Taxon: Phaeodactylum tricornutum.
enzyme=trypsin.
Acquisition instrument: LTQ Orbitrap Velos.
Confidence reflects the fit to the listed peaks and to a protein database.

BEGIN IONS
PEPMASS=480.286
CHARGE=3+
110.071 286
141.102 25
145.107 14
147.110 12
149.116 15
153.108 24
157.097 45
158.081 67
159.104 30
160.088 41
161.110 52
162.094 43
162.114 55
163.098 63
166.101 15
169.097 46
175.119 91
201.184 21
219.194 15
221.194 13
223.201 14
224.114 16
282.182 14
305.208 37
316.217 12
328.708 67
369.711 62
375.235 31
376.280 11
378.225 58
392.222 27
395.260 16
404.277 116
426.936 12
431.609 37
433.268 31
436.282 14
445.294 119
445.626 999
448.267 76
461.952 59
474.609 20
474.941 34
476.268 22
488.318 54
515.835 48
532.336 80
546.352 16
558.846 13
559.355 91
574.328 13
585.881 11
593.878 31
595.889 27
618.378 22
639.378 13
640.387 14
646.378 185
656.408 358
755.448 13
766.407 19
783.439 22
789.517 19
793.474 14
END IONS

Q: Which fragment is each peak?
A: {"175.119": "y1 +R", "375.235": "y3 +TV", "488.318": "y4 +I", "559.355": "y5 +A", "656.408": "y6 +P", "328.708": "y6(2+)", "793.474": "y7 +H", "404.277": "b1 +[iTRAQ8plex]-V", "532.336": "b2 +Q", "646.378": "b3 +N", "783.439": "b4 +H", "392.222": "b4(2+)", "476.268": "b6(2+) +PA", "639.378": "y6-NH3", "766.407": "b4-NH3", "574.328": "b8-H2O(2+)", "376.280": "a1", "618.378": "a3", "755.448": "a4", "474.609": "parent-NH3(3+)", "282.182": "int PAI", "110.071": "immonium H", "474.941": "parent-NH3(3+) M+1"}

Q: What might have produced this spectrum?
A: [iTRAQ8plex]-VQNHPAITVR [confident]

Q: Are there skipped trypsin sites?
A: No.

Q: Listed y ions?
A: y1, y3, y4, y5, y6 and y7.

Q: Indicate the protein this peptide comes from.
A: Thioredoxin domain-containing protein (PHATRDRAFT_56519, B7G445), residues 507 to 516.